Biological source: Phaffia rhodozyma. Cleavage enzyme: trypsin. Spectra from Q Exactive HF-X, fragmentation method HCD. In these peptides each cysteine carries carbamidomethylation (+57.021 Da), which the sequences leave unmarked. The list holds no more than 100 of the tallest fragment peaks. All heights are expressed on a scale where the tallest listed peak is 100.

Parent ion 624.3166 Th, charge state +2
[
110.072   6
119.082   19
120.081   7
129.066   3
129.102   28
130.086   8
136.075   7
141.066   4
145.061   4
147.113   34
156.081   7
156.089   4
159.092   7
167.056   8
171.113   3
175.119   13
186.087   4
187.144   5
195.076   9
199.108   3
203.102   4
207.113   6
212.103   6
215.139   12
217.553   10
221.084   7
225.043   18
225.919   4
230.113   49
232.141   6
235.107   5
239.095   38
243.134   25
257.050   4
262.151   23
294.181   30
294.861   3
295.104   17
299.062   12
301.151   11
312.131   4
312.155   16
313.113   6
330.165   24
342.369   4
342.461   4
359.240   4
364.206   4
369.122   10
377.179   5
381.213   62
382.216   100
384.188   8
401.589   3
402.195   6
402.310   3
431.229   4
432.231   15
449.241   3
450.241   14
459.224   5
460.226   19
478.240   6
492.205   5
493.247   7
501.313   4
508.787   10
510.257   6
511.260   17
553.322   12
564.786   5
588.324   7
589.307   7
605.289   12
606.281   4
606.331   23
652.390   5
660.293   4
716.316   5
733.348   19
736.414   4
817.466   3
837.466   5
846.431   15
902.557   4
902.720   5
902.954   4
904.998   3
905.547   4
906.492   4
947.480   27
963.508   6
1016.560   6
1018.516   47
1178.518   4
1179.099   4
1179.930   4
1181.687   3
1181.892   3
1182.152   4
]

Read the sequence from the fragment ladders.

A neutral mass of 1246.619 Da follows from the precursor at m/z 624.3166 with charge 2+.

y ladder (C-terminus first), start = water + proton (19.018):
y1 175.119: +156.101 = R
y2 262.151: +87.032 = S
y3 377.179: +115.028 = D
y4 492.205: +115.026 = D
y5 605.289: +113.084 = L/I
y6 733.348: +128.059 = Q
y7 846.431: +113.083 = L/I
y8 947.480: +101.049 = T
y9 1018.516: +71.036 = A
Last y -> MH+ (whole peptide): 229.11 = a gap that may be Q + T (this step gives no order)

b ions: N-terminus first, starting mass one proton (1.007):
b2 230.113: +229.106 = a gap that may be Q + T (this step gives no order)
b3 301.151: +71.038 = A
b4 402.195: +101.044 = T

These steps get as far as [229.106 Da]ATLQLDDSR, leaving the gaps open. Each L may be isoleucine.

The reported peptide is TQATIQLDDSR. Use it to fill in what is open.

The gap of 229.106 is TQ, calculated 229.106.
Peptide mass: 1246.615 Da (calculated).

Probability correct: 99%
Identified fragments: 175.119: y1; 262.151: y2; 377.179: y3; 492.205: y4; 605.289: y5; 733.348: y6; 846.431: y7; 947.480: y8; 1018.516: y9; 230.113: b2; 301.151: b3; 402.195: b4; 716.316: y6-NH3; 564.786: y10-H2O++; 212.103: b2-H2O; 384.188: b4-H2O